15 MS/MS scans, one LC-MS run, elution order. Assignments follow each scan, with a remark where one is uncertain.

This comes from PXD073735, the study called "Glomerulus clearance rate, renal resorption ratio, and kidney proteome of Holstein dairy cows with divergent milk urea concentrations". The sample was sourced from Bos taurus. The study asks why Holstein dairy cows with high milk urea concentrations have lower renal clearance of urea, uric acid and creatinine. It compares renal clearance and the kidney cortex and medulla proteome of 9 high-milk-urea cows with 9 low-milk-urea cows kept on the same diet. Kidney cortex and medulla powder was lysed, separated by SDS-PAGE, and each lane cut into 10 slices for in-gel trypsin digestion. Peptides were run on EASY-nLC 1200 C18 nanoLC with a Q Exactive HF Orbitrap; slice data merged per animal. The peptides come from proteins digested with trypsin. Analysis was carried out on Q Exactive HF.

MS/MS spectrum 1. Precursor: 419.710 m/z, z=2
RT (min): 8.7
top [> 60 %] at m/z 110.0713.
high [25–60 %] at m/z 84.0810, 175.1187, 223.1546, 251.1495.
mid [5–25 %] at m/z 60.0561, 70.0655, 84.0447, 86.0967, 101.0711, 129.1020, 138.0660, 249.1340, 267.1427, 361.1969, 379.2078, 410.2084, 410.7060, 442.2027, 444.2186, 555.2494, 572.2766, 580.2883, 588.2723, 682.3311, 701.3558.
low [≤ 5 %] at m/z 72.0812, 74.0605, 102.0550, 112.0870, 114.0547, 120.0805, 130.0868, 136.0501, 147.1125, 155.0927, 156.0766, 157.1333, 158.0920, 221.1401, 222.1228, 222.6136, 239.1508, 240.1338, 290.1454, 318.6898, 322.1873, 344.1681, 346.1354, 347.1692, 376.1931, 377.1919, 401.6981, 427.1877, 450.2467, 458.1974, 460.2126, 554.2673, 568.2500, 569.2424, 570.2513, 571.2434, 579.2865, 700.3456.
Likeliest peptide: HLQP[+15.9949]GDR, moderate, 65% or anything else, very low, 35%
Explained peaks: 175.1187 y1, 290.1454 y2, 347.1692 y3, 460.2126 y4, 588.2723 y5, 701.3558 y6, 251.1495 b2, 379.2078 b3, 158.0920 y1-NH3, 442.2027 y4-H2O, 571.2434 y5-NH3, 361.1969 b3-H2O, 223.1546 a2, 410.7060 p-H2O^2, 70.0655 imm P, 84.0447 imm Q-NH3, 86.0967 imm L/I, 101.0711 imm Q, 110.0713 imm H, 112.0870 imm R-NH3

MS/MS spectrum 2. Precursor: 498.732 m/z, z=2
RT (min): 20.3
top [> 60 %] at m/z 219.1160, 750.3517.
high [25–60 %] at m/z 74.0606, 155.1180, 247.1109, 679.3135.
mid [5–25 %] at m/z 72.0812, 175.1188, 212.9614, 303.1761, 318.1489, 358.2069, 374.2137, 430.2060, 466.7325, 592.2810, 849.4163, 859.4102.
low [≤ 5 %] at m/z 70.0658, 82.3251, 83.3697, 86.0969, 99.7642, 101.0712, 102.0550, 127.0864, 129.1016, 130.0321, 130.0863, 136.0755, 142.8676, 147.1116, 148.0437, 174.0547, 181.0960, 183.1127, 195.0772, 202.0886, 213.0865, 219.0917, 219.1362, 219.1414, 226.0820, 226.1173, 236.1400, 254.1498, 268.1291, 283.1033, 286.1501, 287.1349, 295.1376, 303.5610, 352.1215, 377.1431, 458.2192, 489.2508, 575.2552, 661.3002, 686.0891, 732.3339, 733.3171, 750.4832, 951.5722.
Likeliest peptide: M[+15.9949]VASW[+31.9898]AQR, high, 90%
Explained peaks: 175.1188 y1, 303.1761 y2, 374.2137 y3, 592.2810 y4, 679.3135 y5, 750.3517 y6, 849.4163 y7, 247.1109 b2, 318.1489 b3, 286.1501 y2-NH3, 575.2552 y4-NH3, 661.3002 y5-H2O, 732.3339 y6-H2O, 733.3171 y6-NH3, 183.1127 b2-CH4SO, 254.1498 b3-CH4SO, 219.1160 a2, 466.7325 p-CH4SO^2, 377.1431 int ASW[+31.9898], 72.0812 imm V, 101.0712 imm Q

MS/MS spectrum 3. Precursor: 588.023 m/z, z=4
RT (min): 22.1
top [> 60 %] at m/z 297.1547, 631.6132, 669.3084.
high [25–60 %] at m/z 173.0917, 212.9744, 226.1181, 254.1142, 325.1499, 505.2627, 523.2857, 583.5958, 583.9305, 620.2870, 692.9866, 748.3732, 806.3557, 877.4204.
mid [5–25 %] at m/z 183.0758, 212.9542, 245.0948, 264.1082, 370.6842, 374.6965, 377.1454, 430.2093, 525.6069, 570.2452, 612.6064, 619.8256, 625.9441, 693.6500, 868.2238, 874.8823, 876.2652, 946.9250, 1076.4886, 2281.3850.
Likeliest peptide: EAAALGSHGSC[+71.0371]STEVEKDTQEK isolated at M+1, high, 90%
Explained peaks: 505.2627 y4, 620.2870 y5, 748.3732 y6, 374.6965 y6^2, 877.4204 y7, 806.3557 y14^2, 874.8823 y15^2, 583.5958 y15^3, 612.6064 y16^3, 946.9250 y17^2, 631.6132 y17^3, 669.3084 y18^3, 692.9866 y19^3, 430.2093 y7-H2O^2, 183.0758 b2-H2O, 254.1142 b3-H2O, 325.1499 b4-H2O, 173.0917 a2, 583.9305 y15^3+i

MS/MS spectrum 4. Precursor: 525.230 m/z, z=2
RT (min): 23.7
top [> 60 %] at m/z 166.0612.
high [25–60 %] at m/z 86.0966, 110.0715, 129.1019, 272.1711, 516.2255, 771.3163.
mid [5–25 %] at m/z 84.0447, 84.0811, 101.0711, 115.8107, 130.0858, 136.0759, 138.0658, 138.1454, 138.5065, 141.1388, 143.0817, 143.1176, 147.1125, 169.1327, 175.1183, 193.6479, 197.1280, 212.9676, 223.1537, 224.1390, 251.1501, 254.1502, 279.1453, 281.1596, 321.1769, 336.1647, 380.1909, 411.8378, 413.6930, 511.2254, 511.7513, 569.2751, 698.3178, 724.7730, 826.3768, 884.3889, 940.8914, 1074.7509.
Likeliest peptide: [+27.9949]-HIGYDDSSK, high, 90%
Explained peaks: 147.1125 y1, 321.1769 y3, 771.3163 y7, 166.0612 b1, 279.1453 b2, 336.1647 b3, 129.1019 y1-H2O, 130.0858 y1-NH3, 138.0658 a1, 251.1501 a2, 516.2255 p-H2O^2, 84.0811 imm K-NH3, 86.0966 imm L/I, 110.0715 imm H, 136.0759 imm Y

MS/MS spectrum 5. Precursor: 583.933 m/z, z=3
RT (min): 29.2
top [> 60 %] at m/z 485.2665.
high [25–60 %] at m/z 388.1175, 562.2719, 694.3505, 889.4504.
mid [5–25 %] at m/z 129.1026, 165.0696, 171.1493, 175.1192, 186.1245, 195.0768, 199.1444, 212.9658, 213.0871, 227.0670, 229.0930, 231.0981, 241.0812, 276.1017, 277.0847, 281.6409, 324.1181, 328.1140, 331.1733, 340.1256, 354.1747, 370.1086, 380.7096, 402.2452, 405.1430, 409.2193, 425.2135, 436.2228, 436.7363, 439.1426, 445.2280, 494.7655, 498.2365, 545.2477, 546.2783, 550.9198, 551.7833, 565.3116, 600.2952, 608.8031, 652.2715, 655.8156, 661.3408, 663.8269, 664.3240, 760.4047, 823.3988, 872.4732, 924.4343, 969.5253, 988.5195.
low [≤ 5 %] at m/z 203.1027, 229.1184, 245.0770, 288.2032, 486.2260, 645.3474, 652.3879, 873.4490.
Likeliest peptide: EEM[+15.9949]QNNVEVVH[+15.9949]AYR, low, 45% or anything else, low, 55%
Explained peaks: 175.1192 y1, 409.2193 y3, 562.2719 y4, 281.6409 y4^2, 661.3408 y5, 331.1733 y5^2, 760.4047 y6, 380.7096 y6^2, 889.4504 y7, 445.2280 y7^2, 988.5195 y8, 494.7655 y8^2, 551.7833 y9^2, 608.8031 y10^2, 545.2477 y4-NH3, 436.2228 y7-H2O^2, 600.2952 y10-NH3^2, 663.8269 y11-H2O^2, 664.3240 y11-NH3^2, 241.0812 b2-H2O, 388.1175 b3-H2O, 231.0981 a2, 171.1493 int VV-CO, 199.1444 int VV, 229.0930 int NN, 229.1184 int VE, 276.1017 int M[+15.9949]Q, 277.0847 int EM[+15.9949], 405.1430 int EM[+15.9949]Q

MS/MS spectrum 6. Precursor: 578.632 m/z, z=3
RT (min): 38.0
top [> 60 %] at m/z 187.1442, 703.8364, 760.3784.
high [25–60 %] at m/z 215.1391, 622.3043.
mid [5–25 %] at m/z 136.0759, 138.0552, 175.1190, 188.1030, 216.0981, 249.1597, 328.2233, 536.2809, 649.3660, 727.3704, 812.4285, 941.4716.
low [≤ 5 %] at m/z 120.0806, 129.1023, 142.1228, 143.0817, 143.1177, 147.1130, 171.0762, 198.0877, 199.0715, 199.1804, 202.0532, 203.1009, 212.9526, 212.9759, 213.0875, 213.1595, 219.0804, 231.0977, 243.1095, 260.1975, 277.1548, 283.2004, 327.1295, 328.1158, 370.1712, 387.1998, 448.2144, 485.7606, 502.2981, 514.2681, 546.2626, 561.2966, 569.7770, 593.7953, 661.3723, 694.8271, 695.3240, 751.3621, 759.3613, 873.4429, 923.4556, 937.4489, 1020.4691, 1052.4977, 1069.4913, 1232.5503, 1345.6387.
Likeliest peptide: TIIYGS[+27.9949]TSRPSGVPDR, high, 90%
Explained peaks: 175.1190 y1, 387.1998 y3, 727.3704 y7, 485.7606 y9^2, 536.2809 y10^2, 593.7953 y11^2, 622.3043 y12^2, 703.8364 y13^2, 760.3784 y14^2, 215.1391 b2, 328.2233 b3, 370.1712 y3-NH3, 694.8271 y13-H2O^2, 695.3240 y13-NH3^2, 187.1442 a2, 213.0875 int PD, 249.1597 int IY-CO, 277.1548 int IY, 136.0759 imm Y

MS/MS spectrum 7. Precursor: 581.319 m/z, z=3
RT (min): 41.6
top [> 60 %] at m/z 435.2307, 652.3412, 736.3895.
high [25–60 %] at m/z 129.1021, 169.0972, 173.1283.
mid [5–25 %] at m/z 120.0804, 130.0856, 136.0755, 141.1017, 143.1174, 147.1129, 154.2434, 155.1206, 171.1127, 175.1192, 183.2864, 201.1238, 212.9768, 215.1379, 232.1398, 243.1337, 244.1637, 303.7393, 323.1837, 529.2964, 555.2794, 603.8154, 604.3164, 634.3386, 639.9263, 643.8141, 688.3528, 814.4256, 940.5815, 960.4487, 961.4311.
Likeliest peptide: LGVPAPPTEAPRPPEGR isolated at M+1, very high, 99%
Explained peaks: 175.1192 y1, 232.1398 y2, 603.8154 y11^2, 652.3412 y12^2, 736.3895 y14^2, 814.4256 y16^2, 171.1127 b2, 143.1174 a2, 604.3164 y11^2+i

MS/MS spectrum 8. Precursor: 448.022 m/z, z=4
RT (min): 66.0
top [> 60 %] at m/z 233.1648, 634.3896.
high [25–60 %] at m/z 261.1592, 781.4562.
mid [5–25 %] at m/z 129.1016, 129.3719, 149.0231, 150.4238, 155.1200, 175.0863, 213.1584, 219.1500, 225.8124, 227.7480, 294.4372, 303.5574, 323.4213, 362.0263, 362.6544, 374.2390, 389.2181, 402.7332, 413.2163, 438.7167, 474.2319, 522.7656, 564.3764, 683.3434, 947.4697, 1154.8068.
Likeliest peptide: unknown

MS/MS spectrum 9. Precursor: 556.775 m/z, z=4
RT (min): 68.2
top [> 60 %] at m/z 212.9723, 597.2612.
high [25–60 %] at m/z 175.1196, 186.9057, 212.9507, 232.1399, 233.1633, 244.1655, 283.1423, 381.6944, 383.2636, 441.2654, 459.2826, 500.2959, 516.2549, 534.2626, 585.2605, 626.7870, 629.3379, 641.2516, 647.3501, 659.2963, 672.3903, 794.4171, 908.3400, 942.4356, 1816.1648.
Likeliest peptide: EGHPILFLFYEDM[+15.9949]KENPK isolated at M+1, high, 90%
Explained peaks: 244.1655 y2, 381.6944 y6^2, 585.2605 y9^2, 534.2626 b5, 647.3501 b6, 794.4171 b7, 516.2549 b5-H2O, 629.3379 b6-H2O

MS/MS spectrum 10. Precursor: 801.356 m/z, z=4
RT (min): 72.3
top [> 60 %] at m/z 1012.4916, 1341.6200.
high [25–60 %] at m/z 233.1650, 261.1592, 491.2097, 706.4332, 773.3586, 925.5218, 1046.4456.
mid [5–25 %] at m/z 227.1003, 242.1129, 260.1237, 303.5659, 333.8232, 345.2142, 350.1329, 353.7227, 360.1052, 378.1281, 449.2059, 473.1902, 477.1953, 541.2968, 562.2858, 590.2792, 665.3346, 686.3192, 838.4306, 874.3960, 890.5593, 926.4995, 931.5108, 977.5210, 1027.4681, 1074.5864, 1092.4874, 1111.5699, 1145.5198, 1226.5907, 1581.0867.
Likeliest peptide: AIEQVYEEEYGSSLEDDVVGDTSGYYQR isolated at M+1, low, 60% or anything else, low, 40%
Explained peaks: 686.3192 y5, 773.3586 y6, 874.3960 y7, 1046.4456 y9, 1145.5198 y10, 541.2968 b5, 449.2059 y3-NH3, 1226.5907 y11-H2O, 1341.6200 y12-H2O, 350.1329 int EYG

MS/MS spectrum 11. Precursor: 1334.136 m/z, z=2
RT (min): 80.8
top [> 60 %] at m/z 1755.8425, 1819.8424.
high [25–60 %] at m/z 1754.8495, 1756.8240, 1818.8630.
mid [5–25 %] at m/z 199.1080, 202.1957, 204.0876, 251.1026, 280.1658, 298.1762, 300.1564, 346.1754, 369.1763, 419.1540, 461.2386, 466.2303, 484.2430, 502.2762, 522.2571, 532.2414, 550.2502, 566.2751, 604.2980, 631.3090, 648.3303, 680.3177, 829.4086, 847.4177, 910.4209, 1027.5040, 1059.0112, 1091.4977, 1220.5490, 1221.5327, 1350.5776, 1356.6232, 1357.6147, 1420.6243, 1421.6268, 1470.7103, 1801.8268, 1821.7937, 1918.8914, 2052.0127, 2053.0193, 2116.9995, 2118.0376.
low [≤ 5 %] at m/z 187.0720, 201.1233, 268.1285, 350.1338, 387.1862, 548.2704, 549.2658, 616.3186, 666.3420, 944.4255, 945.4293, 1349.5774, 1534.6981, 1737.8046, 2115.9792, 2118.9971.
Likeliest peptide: YSIGEPTVPSTIAEEFTYNPFM[+15.9949]R isolated at M+2, high, 85% or anything else, very low, 15%
Explained peaks: 566.2751 y4, 680.3177 y5, 944.4255 y7, 1091.4977 y8, 1220.5490 y9, 1349.5774 y10, 1420.6243 y11, 2115.9792 y18, 251.1026 b2, 550.2502 b5, 847.4177 b8, 502.2762 y4-CH4SO, 616.3186 y5-CH4SO, 1027.5040 y8-CH4SO, 1356.6232 y11-CH4SO, 1801.8268 y15-NH3, 2052.0127 y18-CH4SO, 346.1754 b3-H2O, 532.2414 b5-H2O, 829.4086 b8-H2O, 522.2571 a5, 280.1658 int PTV-H2O, 298.1762 int PTV, 300.1564 int IGE, 387.1862 int SIGE, 945.4293 y7+i, 1350.5776 y10+i, 1357.6147 y11-CH4SO+i, 1421.6268 y11+i, 2053.0193 y18-CH4SO+i, 2116.9995 y18+i

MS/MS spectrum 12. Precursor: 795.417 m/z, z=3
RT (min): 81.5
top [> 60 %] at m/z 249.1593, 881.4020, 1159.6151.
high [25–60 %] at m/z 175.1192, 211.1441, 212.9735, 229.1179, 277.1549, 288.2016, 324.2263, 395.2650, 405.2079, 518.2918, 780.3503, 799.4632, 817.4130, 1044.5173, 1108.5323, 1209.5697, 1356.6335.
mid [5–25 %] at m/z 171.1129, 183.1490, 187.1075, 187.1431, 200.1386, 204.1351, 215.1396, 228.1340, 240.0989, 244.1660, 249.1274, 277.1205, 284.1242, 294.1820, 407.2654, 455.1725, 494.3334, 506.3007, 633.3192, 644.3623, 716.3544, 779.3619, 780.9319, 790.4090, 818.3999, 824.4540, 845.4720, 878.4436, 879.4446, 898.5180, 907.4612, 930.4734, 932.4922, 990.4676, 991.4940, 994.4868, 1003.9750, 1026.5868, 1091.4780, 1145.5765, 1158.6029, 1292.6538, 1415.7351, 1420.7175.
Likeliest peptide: YLQPLLAVQFTNLTM[+15.9949]DTEIR isolated at M+2, very high, 98%
Explained peaks: 175.1192 y1, 288.2016 y2, 518.2918 y4, 633.3192 y5, 780.3503 y6, 881.4020 y7, 994.4868 y8, 1108.5323 y9, 1209.5697 y10, 1356.6335 y11, 277.1549 b2, 405.2079 b3, 799.4632 b7, 1026.5868 b9, 716.3544 y6-CH4SO, 1145.5765 y10-CH4SO, 932.4922 y16-NH3^2, 249.1593 a2, 324.2263 int PLL, 395.2650 int PLLA, 494.3334 int PLLAV

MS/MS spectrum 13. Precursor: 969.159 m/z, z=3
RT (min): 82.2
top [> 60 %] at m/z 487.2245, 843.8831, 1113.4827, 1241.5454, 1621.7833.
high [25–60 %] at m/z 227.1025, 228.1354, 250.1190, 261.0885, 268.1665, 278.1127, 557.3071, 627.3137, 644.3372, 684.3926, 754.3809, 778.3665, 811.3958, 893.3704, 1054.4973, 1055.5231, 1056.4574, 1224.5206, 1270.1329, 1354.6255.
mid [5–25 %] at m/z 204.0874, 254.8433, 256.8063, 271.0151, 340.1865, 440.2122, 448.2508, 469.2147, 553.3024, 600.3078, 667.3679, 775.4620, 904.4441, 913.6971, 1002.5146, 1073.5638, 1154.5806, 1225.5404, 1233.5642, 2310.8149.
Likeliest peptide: ETLNLLLPEIM[+15.9949]PGLIQGYDNSESSVR isolated at M+1, high, 85% or anything else, very low, 15%
Explained peaks: 448.2508 y4, 778.3665 y7, 1056.4574 y9, 1113.4827 y10, 1241.5454 y11, 1354.6255 y12, 1621.7833 y15, 811.3958 y15^2, 1054.4973 y19^2, 684.3926 b6, 1224.5206 y11-NH3, 440.2122 b4-H2O, 553.3024 b5-H2O, 667.3679 b6-NH3, 227.1025 int PE, 228.1354 int LN, 268.1665 int PGL, 340.1865 int LPE, 487.2245 int PEIM[+15.9949]

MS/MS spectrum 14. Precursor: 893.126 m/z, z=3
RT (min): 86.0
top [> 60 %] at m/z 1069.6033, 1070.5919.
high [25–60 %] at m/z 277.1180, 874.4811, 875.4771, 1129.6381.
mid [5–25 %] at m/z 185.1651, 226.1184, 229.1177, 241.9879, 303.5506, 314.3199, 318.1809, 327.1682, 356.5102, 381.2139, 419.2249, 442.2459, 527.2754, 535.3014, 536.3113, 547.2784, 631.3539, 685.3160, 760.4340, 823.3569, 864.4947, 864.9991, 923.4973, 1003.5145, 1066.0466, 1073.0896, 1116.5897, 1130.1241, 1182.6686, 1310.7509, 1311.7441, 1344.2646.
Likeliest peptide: GLFEVSEVEM[+15.9949]DLGAIPDLLHLAYK isolated at M+2, high, 90%
Explained peaks: 381.2139 y3, 631.3539 y5, 1069.6033 y9, 535.3014 y9^2, 1182.6686 y10, 1310.7509 y12, 318.1809 b3, 1311.7441 y12+i

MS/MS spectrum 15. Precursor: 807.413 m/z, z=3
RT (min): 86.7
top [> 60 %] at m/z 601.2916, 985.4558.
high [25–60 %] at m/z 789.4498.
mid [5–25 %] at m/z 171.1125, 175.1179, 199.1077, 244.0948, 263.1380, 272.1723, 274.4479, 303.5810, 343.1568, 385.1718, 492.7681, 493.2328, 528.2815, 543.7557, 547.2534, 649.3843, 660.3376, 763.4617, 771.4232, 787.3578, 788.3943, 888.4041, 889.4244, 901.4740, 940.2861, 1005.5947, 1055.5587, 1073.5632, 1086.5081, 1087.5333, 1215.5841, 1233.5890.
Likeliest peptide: VDQGFLGAITALFTPTADPEAER isolated at M+1, very high, 99%
Explained peaks: 175.1179 y1, 601.2916 y5, 787.3578 y7, 888.4041 y8, 985.4558 y9, 493.2328 y9^2, 1086.5081 y10, 543.7557 y10^2, 1233.5890 y11, 343.1568 b3, 547.2534 b5, 660.3376 b6, 788.3943 b8, 901.4740 b9, 1073.5632 b11, 385.1718 y7-H2O^2, 1055.5587 b11-H2O, 171.1125 int LG, 199.1077 int TP, 244.0948 int DQ